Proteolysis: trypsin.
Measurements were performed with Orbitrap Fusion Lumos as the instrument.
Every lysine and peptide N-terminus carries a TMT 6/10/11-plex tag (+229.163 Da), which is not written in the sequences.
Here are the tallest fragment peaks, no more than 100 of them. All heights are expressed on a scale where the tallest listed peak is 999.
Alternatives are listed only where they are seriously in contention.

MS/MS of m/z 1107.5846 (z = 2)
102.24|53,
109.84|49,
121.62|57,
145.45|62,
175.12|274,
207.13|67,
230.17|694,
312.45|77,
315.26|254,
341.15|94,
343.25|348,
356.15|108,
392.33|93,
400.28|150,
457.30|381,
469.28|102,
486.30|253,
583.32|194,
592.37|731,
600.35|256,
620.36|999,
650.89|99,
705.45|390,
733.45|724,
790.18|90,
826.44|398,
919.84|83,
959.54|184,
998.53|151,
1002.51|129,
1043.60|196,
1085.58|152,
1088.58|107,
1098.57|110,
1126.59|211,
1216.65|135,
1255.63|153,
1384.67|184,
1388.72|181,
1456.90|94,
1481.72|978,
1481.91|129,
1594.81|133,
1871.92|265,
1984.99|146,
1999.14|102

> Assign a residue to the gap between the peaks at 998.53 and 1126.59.
The match is glutamine (Q): gap 128.06, residue mass 128.06.

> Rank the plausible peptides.
LGGYLPEEQATPENPTIR
ID confidence: 0.99

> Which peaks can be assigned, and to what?
| m/z | ion |
|---|---|
| 175.12 | y1 |
| 486.30 | y4 |
| 600.35 | y5 |
| 826.44 | y7 |
| 998.53 | y9 |
| 1126.59 | y10 |
| 1255.63 | y11 |
| 1384.67 | y12 |
| 1481.72 | y13 |
| 1594.81 | y14 |
| 1871.92 | y17 |
| 343.25 | b1 |
| 400.28 | b2 |
| 457.30 | b3 |
| 620.36 | b4 |
| 733.45 | b5 |
| 959.54 | b7 |
| 1088.58 | b8 |
| 1216.65 | b9 |
| 1388.72 | b11 |
| 469.28 | y4-NH3 |
| 583.32 | y5-NH3 |
| 315.26 | a1 |
| 592.37 | a4 |
| 705.45 | a5 |
| 1098.57 | precursor-H2O²⁺ |
| 341.15 | int(PEN) |
| 356.15 | int(PEE) |
| 230.17 | intact tag |

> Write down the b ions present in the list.
b1, b2, b3, b4, b5, b7, b8, b9 and b11.

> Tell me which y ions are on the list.
y1, y4, y5, y7, y9, y10, y11, y12, y13, y14 and y17.

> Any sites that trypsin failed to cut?
There are none.